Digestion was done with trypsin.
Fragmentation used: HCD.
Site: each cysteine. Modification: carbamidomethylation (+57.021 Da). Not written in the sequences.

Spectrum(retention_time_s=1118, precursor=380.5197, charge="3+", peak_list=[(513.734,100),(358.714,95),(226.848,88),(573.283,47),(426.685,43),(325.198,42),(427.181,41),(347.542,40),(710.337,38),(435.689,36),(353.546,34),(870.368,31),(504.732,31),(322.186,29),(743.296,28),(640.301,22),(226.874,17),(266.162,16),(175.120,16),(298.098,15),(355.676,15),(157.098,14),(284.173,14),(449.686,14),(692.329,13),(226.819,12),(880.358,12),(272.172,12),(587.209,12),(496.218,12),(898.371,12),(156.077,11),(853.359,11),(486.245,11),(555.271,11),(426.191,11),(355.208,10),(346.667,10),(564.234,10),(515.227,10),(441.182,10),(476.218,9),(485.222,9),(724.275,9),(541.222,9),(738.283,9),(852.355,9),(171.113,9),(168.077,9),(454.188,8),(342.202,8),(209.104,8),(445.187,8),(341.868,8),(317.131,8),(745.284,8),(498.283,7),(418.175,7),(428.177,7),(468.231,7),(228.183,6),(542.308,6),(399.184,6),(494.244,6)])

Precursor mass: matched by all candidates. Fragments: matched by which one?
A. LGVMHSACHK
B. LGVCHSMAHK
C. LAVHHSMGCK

B, peptide LGVCHSMAHK. The number of matched b and y ions is 6 for A, 11 for B and 1 for C.

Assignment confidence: 0.99
Fragment assignments:
* 284.17 = y2 +HK
* 355.21 = y3 +A
* 486.25 = y4 +M
* 573.28 = y5 +S
* 710.34 = y6 +H
* 355.68 = y6++
* 870.37 = y7 +C
* 435.69 = y7++
* 485.22 = y8++ +V
* 513.73 = y9++ +G
* 171.11 = b2 +LG
* 266.16 = y2-H2O
* 555.27 = y5-H2O
* 692.33 = y6-H2O
* 346.67 = y6-H2O++
* 852.36 = y7-H2O
* 426.69 = y7-H2O++
* 427.18 = y7-NH3++
* 476.22 = y8-H2O++
* 504.73 = y9-H2O++
* 157.10 = internal GV
* 209.10 = internal AH
* 298.10 = internal CH
* 454.19 = internal GVCH